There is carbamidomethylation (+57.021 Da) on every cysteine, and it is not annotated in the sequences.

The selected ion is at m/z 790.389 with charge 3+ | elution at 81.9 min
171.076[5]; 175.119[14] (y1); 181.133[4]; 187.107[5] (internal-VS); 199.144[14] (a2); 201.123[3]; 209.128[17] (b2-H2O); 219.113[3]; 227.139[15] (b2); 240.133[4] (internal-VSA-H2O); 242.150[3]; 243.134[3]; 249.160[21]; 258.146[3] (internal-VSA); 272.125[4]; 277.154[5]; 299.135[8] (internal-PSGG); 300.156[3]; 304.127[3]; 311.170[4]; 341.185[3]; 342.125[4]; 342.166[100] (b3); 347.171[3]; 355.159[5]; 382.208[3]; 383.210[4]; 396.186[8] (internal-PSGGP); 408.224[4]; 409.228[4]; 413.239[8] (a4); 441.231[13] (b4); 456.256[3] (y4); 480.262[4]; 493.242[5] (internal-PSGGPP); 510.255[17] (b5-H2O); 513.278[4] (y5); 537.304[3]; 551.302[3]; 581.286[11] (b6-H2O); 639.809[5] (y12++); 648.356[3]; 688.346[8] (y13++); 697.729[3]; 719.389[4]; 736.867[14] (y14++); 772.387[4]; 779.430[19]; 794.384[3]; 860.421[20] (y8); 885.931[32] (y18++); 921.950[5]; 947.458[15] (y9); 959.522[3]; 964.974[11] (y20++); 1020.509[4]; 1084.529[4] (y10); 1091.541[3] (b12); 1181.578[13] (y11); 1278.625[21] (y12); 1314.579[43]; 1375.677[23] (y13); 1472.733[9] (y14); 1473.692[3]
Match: [Acetyl]-LADVSAPSGGPPPPHSPYSGPPSR (highly likely, 90%)
Mods: acetylation on the N-terminus; Molecular formula: C105H157N29O34; Calculated monoisotopic mass: 2368.1448 Da; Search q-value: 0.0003; Source protein: SRC kinase signaling inhibitor 1 (Srcin1, Q9QWI6); Species: Mus musculus; Observed mass: 2368.145 Da; Stretches of unproven order: L1-A2, S5-A6, P7-G10, P17-S19, P21-S23

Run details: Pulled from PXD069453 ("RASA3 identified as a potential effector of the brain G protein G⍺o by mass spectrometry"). Organism of origin: Mus musculus. Conditions of this sample: material: whole brain lysate immunoprecipitate; treatment: anti-Gαo IP, GTPγS; dose: 100 µM nucleotide; extract: gel plug in-gel tryptic digest. The digest was prepared with trypsin. Mass spectrometer: Q Exactive Plus.